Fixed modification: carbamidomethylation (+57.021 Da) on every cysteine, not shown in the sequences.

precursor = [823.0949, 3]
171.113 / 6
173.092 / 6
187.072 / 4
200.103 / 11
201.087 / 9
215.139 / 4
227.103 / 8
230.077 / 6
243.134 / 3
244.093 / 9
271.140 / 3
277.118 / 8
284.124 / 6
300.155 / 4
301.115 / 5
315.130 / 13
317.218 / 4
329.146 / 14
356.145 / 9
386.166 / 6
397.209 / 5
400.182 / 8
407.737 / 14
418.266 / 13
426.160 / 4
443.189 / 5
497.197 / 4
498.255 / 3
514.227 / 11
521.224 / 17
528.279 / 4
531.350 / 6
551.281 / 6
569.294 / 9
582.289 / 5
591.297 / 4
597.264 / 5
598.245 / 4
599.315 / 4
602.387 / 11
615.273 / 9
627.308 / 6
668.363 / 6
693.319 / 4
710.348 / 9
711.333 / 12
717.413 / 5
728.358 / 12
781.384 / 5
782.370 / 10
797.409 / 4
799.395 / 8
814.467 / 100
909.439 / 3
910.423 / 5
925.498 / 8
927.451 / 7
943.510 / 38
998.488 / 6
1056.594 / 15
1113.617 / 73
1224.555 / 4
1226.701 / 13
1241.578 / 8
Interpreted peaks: 317.218: y3 +AVK, 418.266: y4 +T, 531.350: y5 +L, 602.387: y6 +A, 717.413: y7 +D, 814.467: y8 +P, 407.737: y8^2, 943.510: y9 +E, 1056.594: y10 +L, 1113.617: y11 +G, 1226.701: y12 +L, 201.087: b2 +AE, 329.146: b3 +Q, 400.182: b4 +A, 514.227: b5 +N, 615.273: b6 +T, 728.358: b7 +L, 799.395: b8 +A, 927.451: b9 +Q, 998.488: b10 +A, 1241.578: b12 +DQ, 925.498: y9-18, 497.197: b5-17, 597.264: b6-18, 598.245: b6-17, 710.348: b7-18, 711.333: b7-17, 781.384: b8-18, 782.370: b8-17, 909.439: b9-18, 910.423: b9-17, 1224.555: b12-17, 173.092: a2, 171.113: int LG, 187.072: int AD, 200.103: int QA, 215.139: int TL, 227.103: int EP, 243.134: int LE, 244.093: int DQ, 271.140: int AQA, 284.124: int PDA, 300.155: int GLE, 315.130: int QAD, 386.166: int AQAD, 397.209: int GLEP, 443.189: int EQAN, 498.255: int PDALT, 569.294: int PDALTA
Candidate sequences:
- AEQANTLAQADQLGLEPDALTAVK (prob. 99%)
Calculated mass: 2466.2602 Da; Error: +1.1 ppm; Intensity explained: 86%; Cleavages seen: 19 of 23; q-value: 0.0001; Species: Synechocystis sp.; Order taken from the database: A1-E2, D11-Q12, A22-K24

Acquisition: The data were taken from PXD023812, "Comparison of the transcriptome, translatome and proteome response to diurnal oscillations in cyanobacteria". The analysed material came from Synechocystis sp. PCC 6803 substr. GT-I. Sample conditions: strain: PCC 6803 substrain GT-I; material: cells; medium: BG-11; setting: turbidostat photobioreactor, artificial day-night light regime, 7% CO2. The sample was digested using trypsin. Peptides were fragmented with HCD and the spectra were recorded on Q Exactive HF.